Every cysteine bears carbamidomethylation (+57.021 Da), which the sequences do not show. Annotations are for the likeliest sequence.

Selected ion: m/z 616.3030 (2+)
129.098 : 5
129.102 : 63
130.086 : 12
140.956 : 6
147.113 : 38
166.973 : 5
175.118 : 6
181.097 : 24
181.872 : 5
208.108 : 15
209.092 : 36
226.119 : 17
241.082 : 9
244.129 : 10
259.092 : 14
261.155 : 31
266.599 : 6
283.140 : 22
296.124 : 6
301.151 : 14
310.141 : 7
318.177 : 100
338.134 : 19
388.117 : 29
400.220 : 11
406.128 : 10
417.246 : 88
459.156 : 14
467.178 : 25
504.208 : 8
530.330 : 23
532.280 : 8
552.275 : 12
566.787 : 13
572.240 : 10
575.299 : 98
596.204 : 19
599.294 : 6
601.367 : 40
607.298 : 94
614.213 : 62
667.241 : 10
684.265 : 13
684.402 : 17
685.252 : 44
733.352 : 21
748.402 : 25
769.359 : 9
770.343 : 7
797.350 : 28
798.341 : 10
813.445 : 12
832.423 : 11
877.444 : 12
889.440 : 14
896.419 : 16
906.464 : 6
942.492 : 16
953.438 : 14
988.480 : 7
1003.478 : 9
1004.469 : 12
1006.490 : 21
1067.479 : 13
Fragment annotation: {"y1-H2O": 129.102, "y1-NH3": 130.086, "y1": 147.113, "b2-H2O": 208.108, "b2-NH3": 209.092, "b2": 226.119, "internal-EE-H2O": 241.082, "y2-NH3": 244.129, "internal-EE": 259.092, "y2": 261.155, "y3-NH3": 301.151, "y3": 318.177, "b3-NH3": 338.134, "internal-EEM[Oxidation]-H2O": 388.117, "y4-NH3": 400.220, "internal-EEM[Oxidation]": 406.128, "y4": 417.246, "b4-NH3": 467.178, "y5": 530.330, "y10^2": 552.275, "y6": 601.367, "precursor-H2O^2": 607.298, "b5-NH3": 614.213, "b6-H2O": 684.265, "y7-CH4SO": 684.402, "b6-NH3": 685.252, "y7": 748.402, "b7-H2O": 797.350, "b7-NH3": 798.341, "y8-CH4SO": 813.445, "y8": 877.444, "b8-H2O": 896.419, "y9-CH4SO": 942.492, "b9-H2O": 953.438, "y9-H2O": 988.480, "y9": 1006.490, "b10-H2O": 1067.479}
Interpretation: QPEEM[Oxidation]AIVGNK
Est. probability: 0.99
Modifications: oxidation on M5
Elemental formula: C51H86N14O19S
Monoisotopic mass: 1230.5914 Da
Mass error: +0.0 ppm
Bond coverage: 10 of 10
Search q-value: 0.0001
Source protein: Hypothetical lipoprotein (Fjoh_1874, A5FIR7)
Organism: Flavobacterium johnsoniae
Precursor neutral mass: 1230.591 Da

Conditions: Species sampled: Flavobacterium johnsoniae UW101. Experimental condition: strain: UW101; extract: SDS-PAGE gel bands, trypsin digest. Cleaved with trypsin. The experiment used Orbitrap Fusion Lumos as its mass spectrometer.